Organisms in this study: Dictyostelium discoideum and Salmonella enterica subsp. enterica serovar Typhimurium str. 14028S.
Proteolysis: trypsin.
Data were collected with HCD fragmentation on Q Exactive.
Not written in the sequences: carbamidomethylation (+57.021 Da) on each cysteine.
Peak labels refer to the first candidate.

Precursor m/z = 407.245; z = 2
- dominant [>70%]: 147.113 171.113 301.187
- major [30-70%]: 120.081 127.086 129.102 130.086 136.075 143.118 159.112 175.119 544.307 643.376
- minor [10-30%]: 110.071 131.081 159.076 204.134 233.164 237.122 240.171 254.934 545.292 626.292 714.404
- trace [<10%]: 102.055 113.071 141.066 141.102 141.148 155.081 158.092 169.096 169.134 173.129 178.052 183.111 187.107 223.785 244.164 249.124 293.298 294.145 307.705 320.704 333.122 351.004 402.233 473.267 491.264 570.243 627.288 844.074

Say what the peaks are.
- 127.086: internal PG-CO
- 129.102: y1-H2O
- 130.086: y1-NH3
- 143.118: a2
- 147.113: y1
- 155.081: internal PG
- 171.113: b2
- 187.107: y2-NH3
- 204.134: y2
- 301.187: y3
- 402.233: y4
- 473.267: y5
- 544.307: y6
- 643.376: y7

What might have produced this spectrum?
VAVAATPGK, 0.99

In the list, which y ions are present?
y1, y2, y3, y4, y5, y6 and y7.

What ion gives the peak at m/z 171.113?
The signal at m/z 171.113 is annotated b2: the first 2 residues (VA), charge 1+.

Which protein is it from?
Unclassified GTPase (DDB_G0294292, Q54AQ0, Dictyostelium discoideum), residues 356 to 364.

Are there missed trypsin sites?
No missed cleavages.